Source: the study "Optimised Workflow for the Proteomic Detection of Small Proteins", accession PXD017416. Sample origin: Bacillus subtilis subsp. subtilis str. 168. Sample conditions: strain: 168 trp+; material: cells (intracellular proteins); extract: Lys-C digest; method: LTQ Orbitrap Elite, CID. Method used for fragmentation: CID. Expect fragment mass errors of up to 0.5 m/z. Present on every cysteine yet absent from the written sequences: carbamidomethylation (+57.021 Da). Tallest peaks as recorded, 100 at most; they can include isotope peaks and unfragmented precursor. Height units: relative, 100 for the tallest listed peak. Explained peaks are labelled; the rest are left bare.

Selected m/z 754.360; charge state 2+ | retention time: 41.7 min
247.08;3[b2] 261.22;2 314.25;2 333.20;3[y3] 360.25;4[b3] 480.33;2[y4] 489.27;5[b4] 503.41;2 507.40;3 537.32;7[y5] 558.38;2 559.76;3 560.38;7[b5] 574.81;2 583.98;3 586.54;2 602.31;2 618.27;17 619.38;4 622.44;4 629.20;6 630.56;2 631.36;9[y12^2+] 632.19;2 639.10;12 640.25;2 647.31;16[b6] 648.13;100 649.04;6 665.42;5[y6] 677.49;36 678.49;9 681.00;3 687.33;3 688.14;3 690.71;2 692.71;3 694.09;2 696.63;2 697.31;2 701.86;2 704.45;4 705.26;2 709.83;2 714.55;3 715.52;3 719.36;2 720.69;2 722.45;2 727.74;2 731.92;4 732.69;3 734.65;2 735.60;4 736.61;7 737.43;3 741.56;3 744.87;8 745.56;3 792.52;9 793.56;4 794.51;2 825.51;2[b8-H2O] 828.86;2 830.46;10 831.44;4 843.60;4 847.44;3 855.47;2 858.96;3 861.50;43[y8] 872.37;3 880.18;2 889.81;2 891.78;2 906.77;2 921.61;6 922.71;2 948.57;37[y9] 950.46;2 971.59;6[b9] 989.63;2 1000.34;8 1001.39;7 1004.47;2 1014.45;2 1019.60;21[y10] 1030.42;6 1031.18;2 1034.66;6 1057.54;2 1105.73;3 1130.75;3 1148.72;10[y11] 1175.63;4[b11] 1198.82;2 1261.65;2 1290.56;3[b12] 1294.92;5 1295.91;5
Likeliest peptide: DMLEASPVQGFDAK (99%)
Modified residues: none; Calculated monoisotopic mass: 1506.7024 Da; Matched intensity: 31%; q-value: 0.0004; Source protein: Malate dehydrogenase (mdh, P49814); Location: 50-63; Protein's organism: Bacillus subtilis; Peptide ends: one end was not made by the enzyme; Residues the ladder does not order: D1-M2, P7-V8, A13-K14